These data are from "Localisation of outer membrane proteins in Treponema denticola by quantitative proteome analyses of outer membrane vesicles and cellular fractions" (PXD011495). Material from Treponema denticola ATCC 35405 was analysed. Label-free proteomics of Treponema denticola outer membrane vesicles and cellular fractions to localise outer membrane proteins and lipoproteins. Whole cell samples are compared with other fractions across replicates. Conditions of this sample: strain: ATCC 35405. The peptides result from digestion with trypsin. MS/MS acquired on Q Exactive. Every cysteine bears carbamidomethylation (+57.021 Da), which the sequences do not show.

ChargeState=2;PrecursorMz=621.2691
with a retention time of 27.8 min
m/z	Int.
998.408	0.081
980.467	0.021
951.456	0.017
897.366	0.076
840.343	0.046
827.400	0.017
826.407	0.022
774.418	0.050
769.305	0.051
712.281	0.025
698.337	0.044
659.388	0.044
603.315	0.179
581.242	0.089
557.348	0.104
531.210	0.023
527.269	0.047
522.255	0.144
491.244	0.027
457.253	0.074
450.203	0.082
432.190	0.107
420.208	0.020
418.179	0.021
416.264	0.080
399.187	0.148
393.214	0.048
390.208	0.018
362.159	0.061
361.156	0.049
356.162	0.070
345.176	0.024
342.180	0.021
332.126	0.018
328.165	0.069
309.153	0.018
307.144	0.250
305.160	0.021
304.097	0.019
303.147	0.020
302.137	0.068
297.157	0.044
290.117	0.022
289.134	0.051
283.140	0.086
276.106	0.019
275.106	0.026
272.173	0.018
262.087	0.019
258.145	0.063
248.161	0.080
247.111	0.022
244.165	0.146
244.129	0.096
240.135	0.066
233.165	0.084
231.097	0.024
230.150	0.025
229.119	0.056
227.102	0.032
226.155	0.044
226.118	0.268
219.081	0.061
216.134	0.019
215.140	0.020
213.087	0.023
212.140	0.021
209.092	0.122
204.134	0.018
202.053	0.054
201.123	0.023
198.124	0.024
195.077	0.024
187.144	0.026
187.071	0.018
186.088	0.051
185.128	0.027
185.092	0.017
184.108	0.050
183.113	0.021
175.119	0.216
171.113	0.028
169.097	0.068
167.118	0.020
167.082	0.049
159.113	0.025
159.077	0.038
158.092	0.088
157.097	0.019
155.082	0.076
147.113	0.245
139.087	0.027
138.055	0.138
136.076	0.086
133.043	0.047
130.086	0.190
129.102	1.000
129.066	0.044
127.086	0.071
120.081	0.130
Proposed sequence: DKTGAGMME[+14.0157]CK (strong)
PTMs: methylation on E9 | Elemental formula: C48H84N14O18S3 | Precursor error: -1.1 ppm | Backbone bonds with an ion: 9 of 10 | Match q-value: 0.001 | Protein's organism: Treponema denticola | Precursor neutral mass: 1240.524 Da
Assigned peaks:
* 129.102 = y1-H2O
* 226.118 = b2-H2O
* 307.144 = y2
* 147.113 = y1
* 130.086 = y1-NH3
* 432.190 = y3-H2O
* 244.129 = b2
* 581.242 = y4
* 450.203 = y3
* 998.408 = y9
* 897.366 = y8
* 186.088 = int(GAG)
* 289.134 = y2-H2O
* 769.305 = y6
* 133.043 = immonium C(cam)
* 840.343 = y7
* 227.102 = b2-NH3
* 712.281 = y5
* 345.176 = b3
* 290.117 = y2-NH3
* 216.134 = a2